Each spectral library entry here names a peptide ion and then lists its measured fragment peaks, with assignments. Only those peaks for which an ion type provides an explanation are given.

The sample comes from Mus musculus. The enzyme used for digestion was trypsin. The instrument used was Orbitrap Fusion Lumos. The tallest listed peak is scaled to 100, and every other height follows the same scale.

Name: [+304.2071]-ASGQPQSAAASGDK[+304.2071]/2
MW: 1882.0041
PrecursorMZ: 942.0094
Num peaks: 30
226.118 13 int QP
305.214 25 cleaved tag
313.150 8 int PQS
348.256 16 a1
376.251 43 b1
384.187 5 int PQSA
435.288 5 a2
451.319 45 y1
455.224 6 int PQSAA
463.283 20 b2
520.304 26 b3
566.346 10 y2
620.368 42 a4
623.367 20 y3
648.363 100 b4
710.399 31 y4
781.436 23 y5
845.478 5 a6
852.473 23 y6
873.473 16 b6
923.510 11 y7
960.505 14 b7
1010.542 18 y8
1013.530 4 b8-H2O
1031.542 16 b8
1102.578 16 b9
1173.616 9 b10
1217.641 4 y10-H2O
1235.652 40 y10
1432.695 5 b13
P(correct): 0.99

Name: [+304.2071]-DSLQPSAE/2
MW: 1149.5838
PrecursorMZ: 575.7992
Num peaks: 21
148.060 29 y1
157.097 21 int PS-CO
159.076 8 int SA
167.081 28 int PS-H2O
185.092 28 int PS
219.097 20 y2
238.118 25 int PSA-H2O
256.129 13 int PSA
305.214 9 cleaved tag
306.129 10 y3
385.171 3 y4-H2O
403.182 31 y4
420.241 34 b1
479.277 11 a2
489.262 15 b2-H2O
507.272 100 b2
592.362 36 a3
602.345 14 b3-H2O
620.356 78 b3
720.419 23 a4
748.414 66 b4
P(correct): 0.99